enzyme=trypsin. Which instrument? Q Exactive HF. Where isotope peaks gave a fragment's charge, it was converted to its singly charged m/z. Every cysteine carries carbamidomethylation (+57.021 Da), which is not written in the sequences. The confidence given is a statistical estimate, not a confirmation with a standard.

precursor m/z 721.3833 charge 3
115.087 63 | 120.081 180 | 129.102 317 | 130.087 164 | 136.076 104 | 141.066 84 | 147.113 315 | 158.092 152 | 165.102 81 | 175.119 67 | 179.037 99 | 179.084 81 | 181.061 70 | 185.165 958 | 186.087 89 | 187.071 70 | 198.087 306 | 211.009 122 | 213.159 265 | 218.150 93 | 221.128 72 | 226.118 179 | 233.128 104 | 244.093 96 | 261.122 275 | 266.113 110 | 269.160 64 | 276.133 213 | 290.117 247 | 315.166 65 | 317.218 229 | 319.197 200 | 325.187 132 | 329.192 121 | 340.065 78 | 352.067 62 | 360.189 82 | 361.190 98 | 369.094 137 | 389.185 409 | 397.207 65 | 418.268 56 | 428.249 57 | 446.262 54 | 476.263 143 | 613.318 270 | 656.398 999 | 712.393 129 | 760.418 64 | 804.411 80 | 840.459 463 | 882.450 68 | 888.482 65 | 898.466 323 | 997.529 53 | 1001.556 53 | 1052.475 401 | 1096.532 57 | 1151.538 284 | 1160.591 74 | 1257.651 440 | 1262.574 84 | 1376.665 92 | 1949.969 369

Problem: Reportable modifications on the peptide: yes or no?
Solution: Negative.

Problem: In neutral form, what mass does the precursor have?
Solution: 2161.128 Da, calculated as (m/z − 1.00728) × 3.

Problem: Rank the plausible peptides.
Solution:
1) VIGEGVEAYDKLQNDLVTAK | 0.99

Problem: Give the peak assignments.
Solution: 147.113 = y1+, 218.150 = y2+, 319.197 = y3+, 418.268 = y4+, 760.418 = y7+, 888.482 = y8+, 1001.556 = y9+, 804.411 = y14++, 882.450 = y16++, 1949.969 = y18+, 213.159 = b2+, 129.102 = y1-H2O+, 130.087 = y1-NH3+, 1257.651 = b12-NH3+, 185.165 = a2+, 244.093 = int GEG, 136.076 = Imm-Y

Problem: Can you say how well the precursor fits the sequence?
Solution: Theory gives m/z 721.3828; the error is then +0.7 ppm.

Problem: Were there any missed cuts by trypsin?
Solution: 1, namely after K11.